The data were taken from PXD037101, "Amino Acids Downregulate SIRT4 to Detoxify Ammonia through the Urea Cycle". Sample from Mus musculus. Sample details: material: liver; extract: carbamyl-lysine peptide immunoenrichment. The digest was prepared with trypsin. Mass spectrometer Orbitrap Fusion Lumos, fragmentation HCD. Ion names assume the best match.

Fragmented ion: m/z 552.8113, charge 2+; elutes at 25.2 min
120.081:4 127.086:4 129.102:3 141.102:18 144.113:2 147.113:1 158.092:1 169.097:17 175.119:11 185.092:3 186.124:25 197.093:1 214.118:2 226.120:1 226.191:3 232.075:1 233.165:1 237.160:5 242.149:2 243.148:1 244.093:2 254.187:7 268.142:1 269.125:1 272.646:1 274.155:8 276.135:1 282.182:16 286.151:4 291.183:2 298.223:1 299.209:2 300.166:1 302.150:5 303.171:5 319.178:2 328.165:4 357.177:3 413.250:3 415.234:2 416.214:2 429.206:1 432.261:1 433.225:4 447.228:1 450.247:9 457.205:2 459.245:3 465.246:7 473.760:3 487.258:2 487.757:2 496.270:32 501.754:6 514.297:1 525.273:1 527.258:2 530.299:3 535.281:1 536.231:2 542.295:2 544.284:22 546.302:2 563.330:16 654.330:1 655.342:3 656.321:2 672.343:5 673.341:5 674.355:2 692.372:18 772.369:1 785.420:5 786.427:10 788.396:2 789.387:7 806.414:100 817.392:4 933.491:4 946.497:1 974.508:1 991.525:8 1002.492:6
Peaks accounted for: y1+ +R (175.119) | y3+ +FQ (450.247) | y4+ +L (563.330) | y5+ +E (692.372) | y6+ +N (806.414) | y7+ +K(cam) (991.525) | y7++ (496.270) | b2+ +LK(cam) (299.209) | b3+ +N (413.250) | b4+ +E (542.295) | y1-NH3+ (158.092) | y2-NH3+ (286.151) | y4-NH3+ (546.302) | y5-H2O+ (674.355) | y6-H2O+ (788.396) | y6-NH3+ (789.387) | y7-NH3+ (974.508) | y7-NH3++ (487.757) | b2-NH3+ (282.182) | b4-NH3+ (525.273) | b6-NH3+ (785.420) | a4+ (514.297) | int(NE) (244.093) | int(FQ) (276.135) | int(K(cam)N) (300.166) | int(NEL) (357.177) | int(K(cam)NE) (429.206) | F immonium (120.081)
Peptide: LK(cam)NELFQR
Confidence: highly likely, 90%
PTMs: carbamidomethylation on K2 | Matched intensity: 53% | Bond coverage: 6 of 7 | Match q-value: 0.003 | Source protein: Hydroxyacyl-coenzyme A dehydrogenase, mitochondrial (Hadh, Q61425) | Position in protein: 126-133 | Organism: Mus musculus | Observed mass: 1103.608 Da